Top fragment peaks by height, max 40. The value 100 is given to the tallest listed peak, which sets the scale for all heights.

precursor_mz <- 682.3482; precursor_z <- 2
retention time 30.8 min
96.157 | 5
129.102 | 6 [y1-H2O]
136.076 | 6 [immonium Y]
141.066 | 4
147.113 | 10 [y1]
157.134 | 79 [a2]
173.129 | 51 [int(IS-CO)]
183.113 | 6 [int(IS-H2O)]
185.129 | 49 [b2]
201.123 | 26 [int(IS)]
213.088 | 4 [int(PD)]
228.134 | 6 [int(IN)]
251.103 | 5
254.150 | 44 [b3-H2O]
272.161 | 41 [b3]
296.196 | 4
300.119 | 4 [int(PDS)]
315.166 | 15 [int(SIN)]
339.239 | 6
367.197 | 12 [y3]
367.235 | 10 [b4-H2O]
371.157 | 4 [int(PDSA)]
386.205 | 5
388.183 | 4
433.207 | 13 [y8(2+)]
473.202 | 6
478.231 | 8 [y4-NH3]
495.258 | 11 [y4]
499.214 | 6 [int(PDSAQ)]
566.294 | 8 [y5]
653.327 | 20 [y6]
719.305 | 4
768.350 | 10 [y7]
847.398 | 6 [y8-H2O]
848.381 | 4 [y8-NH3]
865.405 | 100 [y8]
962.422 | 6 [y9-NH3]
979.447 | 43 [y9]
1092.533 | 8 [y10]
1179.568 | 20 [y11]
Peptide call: AISINPDSAQGYK
ID confidence: 0.99
Calculated mass: 1362.6779 Da | Error: +2.9 ppm | Intensity explained: 94% | Bonds covered: 10 of 12 | Observed mass: 1362.682 Da

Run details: Enzyme used for proteolysis: trypsin. Fragmentation = HCD.